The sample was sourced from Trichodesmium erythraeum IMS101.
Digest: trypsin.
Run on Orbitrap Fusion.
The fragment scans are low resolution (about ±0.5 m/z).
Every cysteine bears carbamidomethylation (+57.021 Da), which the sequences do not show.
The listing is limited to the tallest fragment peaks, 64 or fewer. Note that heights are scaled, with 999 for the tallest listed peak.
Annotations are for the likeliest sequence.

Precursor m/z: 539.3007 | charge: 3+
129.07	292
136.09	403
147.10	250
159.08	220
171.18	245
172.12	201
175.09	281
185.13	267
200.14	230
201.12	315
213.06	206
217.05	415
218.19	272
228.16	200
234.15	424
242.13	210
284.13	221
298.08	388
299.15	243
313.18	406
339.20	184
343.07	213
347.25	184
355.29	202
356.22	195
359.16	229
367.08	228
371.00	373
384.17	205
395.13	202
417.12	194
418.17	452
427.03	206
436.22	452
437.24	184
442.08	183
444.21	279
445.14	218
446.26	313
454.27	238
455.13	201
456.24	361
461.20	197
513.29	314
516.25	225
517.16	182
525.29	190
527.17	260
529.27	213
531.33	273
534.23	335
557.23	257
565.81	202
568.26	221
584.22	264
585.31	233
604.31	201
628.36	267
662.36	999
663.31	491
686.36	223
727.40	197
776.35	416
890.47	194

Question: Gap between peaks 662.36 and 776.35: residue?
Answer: The gap equals 113.99 and corresponds to asparagine (N), which has a residue mass of 114.04.

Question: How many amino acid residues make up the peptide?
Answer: 15 residues in total.

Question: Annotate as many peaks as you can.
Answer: 147.10 [y1]; 218.19 [y2]; 436.22 [y4]; 662.36 [y6]; 776.35 [y7]; 686.36 [y13^2]; 444.21 [b4]; 557.23 [b5]; 628.36 [b6]; 727.40 [b7]; 129.07 [y1-18]; 200.14 [y2-18]; 201.12 [y2-17]; 347.25 [y3-18]; 418.17 [y4-18]; 217.05 [a2]; 529.27 [a5]; 437.24 [y4+i]; 663.31 [y6+i]

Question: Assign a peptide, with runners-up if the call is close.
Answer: MLAQLAVLNPEAFAK - very high, 99%

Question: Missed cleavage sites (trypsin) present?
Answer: No.

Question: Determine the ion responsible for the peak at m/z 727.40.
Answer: The peak at m/z 727.40 belongs to b7, i.e. the first 7 residues (MLAQLAV), charge 1+.

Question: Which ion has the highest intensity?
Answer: m/z 662.36 = y6; the last 6 residues (PEAFAK), charge 1+.